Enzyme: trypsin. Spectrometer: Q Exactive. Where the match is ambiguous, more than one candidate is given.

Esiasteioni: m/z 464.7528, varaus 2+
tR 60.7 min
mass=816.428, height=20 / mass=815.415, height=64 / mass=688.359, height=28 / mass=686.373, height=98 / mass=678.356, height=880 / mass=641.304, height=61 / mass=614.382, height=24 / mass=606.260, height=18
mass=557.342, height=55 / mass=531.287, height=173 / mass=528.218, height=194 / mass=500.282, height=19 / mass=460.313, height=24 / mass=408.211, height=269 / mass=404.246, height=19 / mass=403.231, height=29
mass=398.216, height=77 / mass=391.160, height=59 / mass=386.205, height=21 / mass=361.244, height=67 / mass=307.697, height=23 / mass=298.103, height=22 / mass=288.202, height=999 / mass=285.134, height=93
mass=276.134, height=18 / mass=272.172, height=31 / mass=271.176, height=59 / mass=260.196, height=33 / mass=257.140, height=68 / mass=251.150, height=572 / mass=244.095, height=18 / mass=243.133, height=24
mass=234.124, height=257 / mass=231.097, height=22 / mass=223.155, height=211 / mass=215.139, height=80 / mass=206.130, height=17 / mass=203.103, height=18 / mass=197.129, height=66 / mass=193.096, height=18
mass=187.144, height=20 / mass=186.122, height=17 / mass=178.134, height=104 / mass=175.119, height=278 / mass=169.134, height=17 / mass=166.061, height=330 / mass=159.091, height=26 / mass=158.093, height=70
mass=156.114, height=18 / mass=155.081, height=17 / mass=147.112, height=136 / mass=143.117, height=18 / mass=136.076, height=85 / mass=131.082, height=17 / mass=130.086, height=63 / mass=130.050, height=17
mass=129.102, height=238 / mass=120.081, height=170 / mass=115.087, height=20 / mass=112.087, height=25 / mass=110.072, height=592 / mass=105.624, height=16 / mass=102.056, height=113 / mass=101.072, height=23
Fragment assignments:
y1 175.119
y2 288.202
y4 531.287
y5 678.356
y6 815.415
y6(2+) 408.211
b2 251.150
b3 398.216
b5 641.304
y1-NH3 158.093
y2-NH3 271.176
y4-H2O(2+) 257.140
a2 223.155
internal-EN 244.095
internal-HF 285.134
internal-FEN 391.160
internal-HFEN 528.218
imm E 102.056
imm H 110.072
imm R-NH3 112.087
imm F 120.081
Rank 1: LHFENLR
Estimated probability: 0.95
Modifications: none | Chemical formula: C42H65N13O11 | Theoretical neutral mass: 927.4926 Da | Precursor error: -1.7 ppm | Matched intensity: 69% | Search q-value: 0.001 | Measured neutral mass: 927.491 Da | Order not shown by the fragments: E4-N5